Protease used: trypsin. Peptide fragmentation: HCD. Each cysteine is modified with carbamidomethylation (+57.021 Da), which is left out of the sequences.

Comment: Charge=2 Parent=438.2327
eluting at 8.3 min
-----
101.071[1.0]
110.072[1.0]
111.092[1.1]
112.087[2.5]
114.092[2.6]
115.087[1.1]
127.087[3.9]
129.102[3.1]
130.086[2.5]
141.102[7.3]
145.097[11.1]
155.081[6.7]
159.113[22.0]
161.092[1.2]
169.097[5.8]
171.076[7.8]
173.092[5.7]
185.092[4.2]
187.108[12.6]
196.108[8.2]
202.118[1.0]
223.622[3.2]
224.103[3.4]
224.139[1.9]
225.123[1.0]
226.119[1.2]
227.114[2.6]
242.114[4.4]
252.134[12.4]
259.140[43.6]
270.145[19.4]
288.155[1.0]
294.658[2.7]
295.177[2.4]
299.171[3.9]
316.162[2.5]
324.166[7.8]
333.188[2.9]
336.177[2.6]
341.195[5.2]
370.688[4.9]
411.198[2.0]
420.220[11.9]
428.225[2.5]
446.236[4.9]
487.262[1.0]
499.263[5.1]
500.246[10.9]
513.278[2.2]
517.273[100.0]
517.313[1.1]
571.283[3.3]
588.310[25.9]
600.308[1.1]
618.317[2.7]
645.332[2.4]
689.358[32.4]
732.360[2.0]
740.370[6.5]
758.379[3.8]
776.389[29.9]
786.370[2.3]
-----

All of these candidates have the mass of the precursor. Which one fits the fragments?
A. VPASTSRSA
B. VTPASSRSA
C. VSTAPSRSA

The answer is VSTAPSRSA, option C.

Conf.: 99%
Assigned peaks:
- Imm-R-NH3, 112.087
- internal TA-CO, 145.097
- internal TA-H2O, 155.081
- a2, 159.113
- b2-H2O, 169.097
- internal TA, 173.092
- internal PS, 185.092
- b2, 187.108
- y5²⁺, 259.140
- b3-H2O, 270.145
- b3, 288.155
- y6²⁺, 294.658
- y3-NH3, 316.162
- y3, 333.188
- y7-H2O²⁺, 336.177
- internal PSR, 341.195
- y4, 420.220
- internal PSRS, 428.225
- y5-H2O, 499.263
- y5-NH3, 500.246
- y5, 517.273
- y6-NH3, 571.283
- y6, 588.310
- y7, 689.358
- y8-H2O, 758.379
- y8, 776.389